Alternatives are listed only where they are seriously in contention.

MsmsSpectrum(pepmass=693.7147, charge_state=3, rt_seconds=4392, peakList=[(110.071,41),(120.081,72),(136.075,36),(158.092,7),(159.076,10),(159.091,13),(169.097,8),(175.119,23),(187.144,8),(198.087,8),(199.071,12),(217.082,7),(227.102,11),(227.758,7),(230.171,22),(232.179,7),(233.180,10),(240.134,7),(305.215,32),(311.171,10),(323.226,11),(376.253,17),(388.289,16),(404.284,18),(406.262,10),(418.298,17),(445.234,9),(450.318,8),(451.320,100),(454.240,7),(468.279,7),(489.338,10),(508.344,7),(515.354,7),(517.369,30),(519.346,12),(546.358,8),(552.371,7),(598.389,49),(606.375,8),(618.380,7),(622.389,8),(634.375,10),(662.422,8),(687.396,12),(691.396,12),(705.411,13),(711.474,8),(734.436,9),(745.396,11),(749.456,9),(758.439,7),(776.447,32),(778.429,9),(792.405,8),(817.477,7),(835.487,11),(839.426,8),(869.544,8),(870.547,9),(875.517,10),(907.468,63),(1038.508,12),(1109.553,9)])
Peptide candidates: {"[TMTpro]-TLN[Deamidated]GSEMASATLFK[TMTpro]": "99%"}
Monoisotopic mass: 2078.1215 Da
Matched intensity: 40%
Backbone bonds with an ion: 11 of 13
From protein: Sex comb on midleg-like protein 2 (SCML2, Q9UQR0)
Location: 148-161
Protein's organism: Homo sapiens
Stretches of unproven order: S9-T11
Annotated peaks: 451.320 [y(1)], 120.081 [imm(F)], 907.468 [b(6)], 598.389 [y(2)], 305.215 [intact tag], 519.346 [b(2)], 691.396 [b(4)], 1038.508 [b(7)], 634.375 [b(3)], 406.262 [b(1)], 778.429 [b(5)], 1109.553 [b(8)], 711.474 [y(3)], 606.375 [a(3)]

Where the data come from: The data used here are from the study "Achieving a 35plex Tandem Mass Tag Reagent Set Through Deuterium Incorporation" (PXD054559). Taxonomy: Homo sapiens. Recorded for this sample: material: cells. Proteins were subjected to digestion with trypsin. Fragmentation: HCD.